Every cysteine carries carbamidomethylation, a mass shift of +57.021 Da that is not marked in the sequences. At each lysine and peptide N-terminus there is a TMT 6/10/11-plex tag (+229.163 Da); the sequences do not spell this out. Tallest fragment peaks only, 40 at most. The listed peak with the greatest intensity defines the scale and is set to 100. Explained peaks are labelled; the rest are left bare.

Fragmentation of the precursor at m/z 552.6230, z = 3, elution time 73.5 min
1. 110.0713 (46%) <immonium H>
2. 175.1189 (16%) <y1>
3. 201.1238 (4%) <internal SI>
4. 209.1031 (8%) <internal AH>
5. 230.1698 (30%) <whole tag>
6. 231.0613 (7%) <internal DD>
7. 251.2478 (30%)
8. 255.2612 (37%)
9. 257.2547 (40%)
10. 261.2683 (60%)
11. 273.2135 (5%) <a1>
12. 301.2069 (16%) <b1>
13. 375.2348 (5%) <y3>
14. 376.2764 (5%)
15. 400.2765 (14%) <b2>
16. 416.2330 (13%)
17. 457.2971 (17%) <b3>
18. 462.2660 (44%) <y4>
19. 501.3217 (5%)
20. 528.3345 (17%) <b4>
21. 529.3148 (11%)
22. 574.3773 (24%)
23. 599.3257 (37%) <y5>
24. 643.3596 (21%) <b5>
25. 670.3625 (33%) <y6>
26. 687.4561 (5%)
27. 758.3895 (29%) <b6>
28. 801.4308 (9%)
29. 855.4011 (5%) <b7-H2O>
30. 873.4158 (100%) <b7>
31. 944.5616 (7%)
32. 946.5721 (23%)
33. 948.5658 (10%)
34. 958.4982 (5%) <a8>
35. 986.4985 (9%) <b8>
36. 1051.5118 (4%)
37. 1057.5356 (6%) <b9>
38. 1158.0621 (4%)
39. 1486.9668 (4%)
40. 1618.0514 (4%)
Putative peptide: AVGADDDLAHSSIR, 99%
Modifications: only the fixed ones; Matched intensity: 62%; Bond coverage: 12 of 13; Stretches of unproven order: S12-I13

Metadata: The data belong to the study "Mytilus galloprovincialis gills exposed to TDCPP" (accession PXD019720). The sample was obtained from Mytilus galloprovincialis. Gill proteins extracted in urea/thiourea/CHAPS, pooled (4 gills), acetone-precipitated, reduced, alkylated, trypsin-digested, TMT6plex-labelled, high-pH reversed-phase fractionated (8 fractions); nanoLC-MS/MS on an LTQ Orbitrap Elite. Sample details: run type: fraction series; material: gills; mixed conditions: control, solvent control (acetone) and TDCPP 10 µg/L at 7 and 28 days; extract: high pH reversed-phase peptide fraction; fraction: fraction 4. The enzyme used for digestion was trypsin. Mass spectrometer: LTQ Orbitrap Elite.